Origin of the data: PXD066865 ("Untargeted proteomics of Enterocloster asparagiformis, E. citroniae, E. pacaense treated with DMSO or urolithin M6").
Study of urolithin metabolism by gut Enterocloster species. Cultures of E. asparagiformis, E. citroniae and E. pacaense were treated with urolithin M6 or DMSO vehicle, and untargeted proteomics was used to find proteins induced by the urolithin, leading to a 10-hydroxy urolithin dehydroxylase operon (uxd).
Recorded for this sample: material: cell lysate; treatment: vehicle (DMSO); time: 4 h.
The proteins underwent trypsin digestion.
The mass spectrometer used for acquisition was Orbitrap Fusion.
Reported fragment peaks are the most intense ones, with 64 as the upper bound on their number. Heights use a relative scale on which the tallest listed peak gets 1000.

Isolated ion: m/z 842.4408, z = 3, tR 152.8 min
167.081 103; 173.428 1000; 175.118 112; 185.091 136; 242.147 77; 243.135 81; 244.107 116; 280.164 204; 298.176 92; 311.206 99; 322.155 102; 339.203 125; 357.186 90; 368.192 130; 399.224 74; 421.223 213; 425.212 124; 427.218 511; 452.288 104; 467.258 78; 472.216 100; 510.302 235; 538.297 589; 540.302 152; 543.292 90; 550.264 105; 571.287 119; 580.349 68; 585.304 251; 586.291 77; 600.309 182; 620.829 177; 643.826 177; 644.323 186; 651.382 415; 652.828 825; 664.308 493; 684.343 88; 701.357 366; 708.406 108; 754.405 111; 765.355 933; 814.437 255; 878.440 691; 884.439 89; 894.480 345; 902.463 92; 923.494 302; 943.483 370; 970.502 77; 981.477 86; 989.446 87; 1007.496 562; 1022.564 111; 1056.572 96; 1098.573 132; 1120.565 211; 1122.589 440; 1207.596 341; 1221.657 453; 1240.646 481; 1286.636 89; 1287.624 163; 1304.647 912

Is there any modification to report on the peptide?
Yes, as follows: oxidation on M23.

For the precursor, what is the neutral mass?
Take the m/z, subtract 1.00728, multiply what remains by 3, and you get 2524.301 Da.

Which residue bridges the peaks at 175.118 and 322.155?
Difference 147.037, in line with methionine (M) with oxidation (residue mass 147.035).

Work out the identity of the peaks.
y1	175.118
y2	322.155
y3	421.223
y4	550.264
y5	664.308
y6	765.355
y7	878.440
y9	1120.565
y10	1207.596
y11	1304.647
y11++	652.828
b5	368.192
b6	425.212
b7	538.297
b8	651.382
b9	708.406
b10	894.480
b12	1122.589
b13	1221.657
y5-CH4SO	600.309
y6-CH4SO	701.357
y7-CH4SO	814.437
y8-CH4SO	943.483
y9-CH4SO	1056.572
y11-CH4SO	1240.646
y11-H2O	1286.636
y11-NH3	1287.624
y11-CH4SO++	620.829
y11-H2O++	643.826
a7	510.302
internal PS-H2O	167.081
internal PS	185.091
internal AGI	242.147
internal LE	243.135
internal GW	244.107
internal PSL-H2O	280.164
internal PSL	298.176
internal PAGI	339.203
internal PSLE	427.218
internal PAGII	452.288
internal GWID	472.216
internal PSLEL	540.302
y11-H2O++ 13C	644.323

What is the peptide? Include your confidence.
AGAPAGIIGWIDVPSLELTNEVM(ox)R
Certainty: confident

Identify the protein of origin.
Aldehyde-alcohol dehydrogenase (CLOSTASPAR_00305, C0CTK7, [Clostridium] asparagiforme), residues 175 to 198.

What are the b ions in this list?
b5, b6, b7, b8, b9, b10, b12 and b13.

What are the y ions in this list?
y1, y2, y3, y4, y5, y6, y7, y9, y10 and y11.

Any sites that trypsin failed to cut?
Zero missed sites.